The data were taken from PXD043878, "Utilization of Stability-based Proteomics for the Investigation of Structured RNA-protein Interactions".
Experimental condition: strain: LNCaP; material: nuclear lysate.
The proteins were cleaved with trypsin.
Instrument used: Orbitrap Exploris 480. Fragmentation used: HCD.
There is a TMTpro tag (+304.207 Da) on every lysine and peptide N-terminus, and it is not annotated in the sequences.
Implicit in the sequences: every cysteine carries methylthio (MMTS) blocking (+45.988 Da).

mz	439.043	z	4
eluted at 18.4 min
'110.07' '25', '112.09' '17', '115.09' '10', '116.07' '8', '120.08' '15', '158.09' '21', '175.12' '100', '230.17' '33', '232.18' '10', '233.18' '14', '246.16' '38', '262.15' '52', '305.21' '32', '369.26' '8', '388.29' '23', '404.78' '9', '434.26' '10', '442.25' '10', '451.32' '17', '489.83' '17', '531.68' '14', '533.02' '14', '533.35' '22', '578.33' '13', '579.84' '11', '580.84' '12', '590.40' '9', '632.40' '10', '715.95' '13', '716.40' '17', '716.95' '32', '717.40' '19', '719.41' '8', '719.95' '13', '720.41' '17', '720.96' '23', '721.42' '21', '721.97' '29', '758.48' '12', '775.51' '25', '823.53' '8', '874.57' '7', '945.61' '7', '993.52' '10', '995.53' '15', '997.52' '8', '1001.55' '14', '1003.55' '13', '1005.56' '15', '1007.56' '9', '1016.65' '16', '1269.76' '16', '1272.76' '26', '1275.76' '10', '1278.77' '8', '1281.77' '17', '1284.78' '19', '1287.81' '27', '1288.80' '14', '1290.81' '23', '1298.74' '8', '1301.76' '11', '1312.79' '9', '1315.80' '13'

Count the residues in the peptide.
Peptide length = 8 residues.

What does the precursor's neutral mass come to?
1752.143 Da, found by subtracting 1.00728 from the m/z and multiplying the difference by 4.

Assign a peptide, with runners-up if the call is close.
* KAAVPAKR [high]

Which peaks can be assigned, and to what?
| m/z | ion |
|---|---|
| 175.12 | y1 |
| 305.21 | cleaved tag |
| 775.51 | y4 |
| 158.09 | y1-17 |
| 489.83 | b4(2+) |
| 112.09 | imm. R-17 |
| 1016.65 | y7 |
| 758.48 | y4-17 |
| 404.78 | b2(2+) |
| 590.40 | y2-17 |
| 369.26 | b1(2+) |
| 874.57 | y5 |

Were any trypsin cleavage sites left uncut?
2, after K1 and K7.

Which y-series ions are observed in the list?
y1, y4, y5 and y7.

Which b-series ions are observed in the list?
b1, b2 and b4.